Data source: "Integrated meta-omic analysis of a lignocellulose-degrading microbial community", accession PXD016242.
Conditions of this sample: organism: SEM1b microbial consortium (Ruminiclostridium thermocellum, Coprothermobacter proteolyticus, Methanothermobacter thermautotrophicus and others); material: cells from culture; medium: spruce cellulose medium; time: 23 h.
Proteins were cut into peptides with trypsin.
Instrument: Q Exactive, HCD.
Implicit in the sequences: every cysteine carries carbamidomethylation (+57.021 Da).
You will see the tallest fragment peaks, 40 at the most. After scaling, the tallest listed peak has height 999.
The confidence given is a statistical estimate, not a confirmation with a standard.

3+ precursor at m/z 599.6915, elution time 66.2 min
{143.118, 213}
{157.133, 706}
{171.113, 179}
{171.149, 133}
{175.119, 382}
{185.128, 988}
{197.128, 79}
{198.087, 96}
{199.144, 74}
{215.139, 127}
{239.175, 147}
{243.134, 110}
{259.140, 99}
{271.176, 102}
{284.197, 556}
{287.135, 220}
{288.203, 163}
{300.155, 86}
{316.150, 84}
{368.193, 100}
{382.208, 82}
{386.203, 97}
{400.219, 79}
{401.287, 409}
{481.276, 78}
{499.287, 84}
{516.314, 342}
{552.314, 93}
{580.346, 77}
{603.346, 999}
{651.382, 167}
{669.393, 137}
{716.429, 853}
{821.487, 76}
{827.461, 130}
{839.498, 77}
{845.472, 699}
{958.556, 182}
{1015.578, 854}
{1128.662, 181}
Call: ALVVGTGAIGLELSDILR
Chance of being right: 0.99
Modified residues: none
Formula: C80H141N21O25
Monoisotopic mass: 1796.0407 Da
Order taken from the database: A1-L2, V4-A8
Peak annotations:
{143.118, 213} int(IG-CO)
{157.133, 706} a2
{171.113, 179} int(IG)
{171.149, 133} int(VV-CO)
{175.119, 382} y1
{185.128, 988} b2
{197.128, 79} unassigned
{198.087, 96} unassigned
{199.144, 74} int(VV)
{215.139, 127} int(LE-CO)
{239.175, 147} unassigned
{243.134, 110} int(LE)
{259.140, 99} unassigned
{271.176, 102} y2-NH3
{284.197, 556} b3
{287.135, 220} int(GTGA)
{288.203, 163} y2
{300.155, 86} int(GLE)
{316.150, 84} int(LSD)
{368.193, 100} unassigned
{382.208, 82} unassigned
{386.203, 97} unassigned
{400.219, 79} unassigned
{401.287, 409} y3
{481.276, 78} unassigned
{499.287, 84} y4-NH3
{516.314, 342} y4
{552.314, 93} unassigned
{580.346, 77} b7-H2O
{603.346, 999} y5
{651.382, 167} b8-H2O
{669.393, 137} b8
{716.429, 853} y6
{821.487, 76} b10-H2O
{827.461, 130} y7-H2O
{839.498, 77} b10
{845.472, 699} y7
{958.556, 182} y8
{1015.578, 854} y9
{1128.662, 181} y10